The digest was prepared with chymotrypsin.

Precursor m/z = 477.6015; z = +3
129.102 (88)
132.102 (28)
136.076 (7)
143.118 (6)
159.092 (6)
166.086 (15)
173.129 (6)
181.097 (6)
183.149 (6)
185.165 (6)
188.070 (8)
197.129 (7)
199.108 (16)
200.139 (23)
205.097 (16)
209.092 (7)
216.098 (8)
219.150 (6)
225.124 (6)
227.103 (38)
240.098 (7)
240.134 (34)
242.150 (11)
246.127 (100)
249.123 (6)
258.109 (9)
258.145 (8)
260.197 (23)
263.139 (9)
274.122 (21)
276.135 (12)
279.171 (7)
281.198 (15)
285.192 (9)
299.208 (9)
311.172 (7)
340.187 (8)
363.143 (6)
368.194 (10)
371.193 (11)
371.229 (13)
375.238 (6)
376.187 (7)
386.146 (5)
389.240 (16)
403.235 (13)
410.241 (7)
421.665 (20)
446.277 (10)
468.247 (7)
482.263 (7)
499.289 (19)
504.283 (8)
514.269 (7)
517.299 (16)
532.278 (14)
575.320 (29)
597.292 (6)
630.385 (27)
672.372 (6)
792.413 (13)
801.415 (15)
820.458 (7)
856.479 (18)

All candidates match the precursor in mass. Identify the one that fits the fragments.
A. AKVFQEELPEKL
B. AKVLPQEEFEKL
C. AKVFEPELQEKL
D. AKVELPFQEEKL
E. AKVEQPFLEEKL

The answer is C. b and y ions matched to peaks: 6 for A, 5 for B, 12 for C, 5 for D and 5 for E.

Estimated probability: 99%
Identified fragments:
m/z 575.320: b(5)
m/z 132.102: y(1)
m/z 630.385: y(5)
m/z 200.139: b(2)
m/z 260.197: y(2)
m/z 499.289: y(4)-H2O
m/z 856.479: y(7)
m/z 389.240: y(3)
m/z 517.299: y(4)
m/z 281.198: b(3)-H2O
m/z 801.415: b(7)
m/z 371.229: y(3)-H2O
m/z 371.193: int. ELQ
m/z 446.277: b(4)
m/z 299.208: b(3)
m/z 504.283: int. KVFE
m/z 340.187: int. PEL
m/z 376.187: int. VFE
m/z 468.247: int. PELQ
m/z 375.238: int. KVF
m/z 672.372: b(6)
m/z 597.292: int. PELQE